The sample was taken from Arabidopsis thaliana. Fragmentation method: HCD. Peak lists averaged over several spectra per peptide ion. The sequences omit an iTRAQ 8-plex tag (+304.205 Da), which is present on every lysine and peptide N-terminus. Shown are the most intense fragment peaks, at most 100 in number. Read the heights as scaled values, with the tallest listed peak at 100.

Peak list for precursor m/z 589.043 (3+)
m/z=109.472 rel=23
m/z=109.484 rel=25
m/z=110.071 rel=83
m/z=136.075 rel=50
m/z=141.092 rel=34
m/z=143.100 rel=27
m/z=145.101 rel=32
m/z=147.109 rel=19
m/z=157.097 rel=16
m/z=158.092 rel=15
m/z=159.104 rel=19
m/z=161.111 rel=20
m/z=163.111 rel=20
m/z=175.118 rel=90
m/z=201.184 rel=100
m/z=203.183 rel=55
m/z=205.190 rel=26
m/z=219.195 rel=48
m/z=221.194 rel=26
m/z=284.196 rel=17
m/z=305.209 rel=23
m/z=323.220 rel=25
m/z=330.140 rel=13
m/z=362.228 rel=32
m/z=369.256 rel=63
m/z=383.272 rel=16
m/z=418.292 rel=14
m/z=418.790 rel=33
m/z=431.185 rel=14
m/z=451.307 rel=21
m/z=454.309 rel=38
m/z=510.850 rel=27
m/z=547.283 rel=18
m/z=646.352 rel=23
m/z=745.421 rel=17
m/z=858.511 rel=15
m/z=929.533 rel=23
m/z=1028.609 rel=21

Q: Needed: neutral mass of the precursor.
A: Using (m/z − 1.00728) × 3, the mass is 1764.107 Da.

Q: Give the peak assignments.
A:
* 158.09 = y1-NH3
* 175.12 = y1
* 284.20 = int(VAL)
* 305.21 = intact tag
* 330.14 = y3-NH3
* 369.26 = b1^2+
* 418.79 = b2^2+
* 431.19 = y4-NH3
* 454.31 = b3^2+
* 510.85 = b4^2+
* 547.28 = y5
* 646.35 = y6
* 745.42 = y7
* 858.51 = y8
* 929.53 = y9
* 1028.61 = y10

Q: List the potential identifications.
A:
#1 KVALVVVTGDR - 99%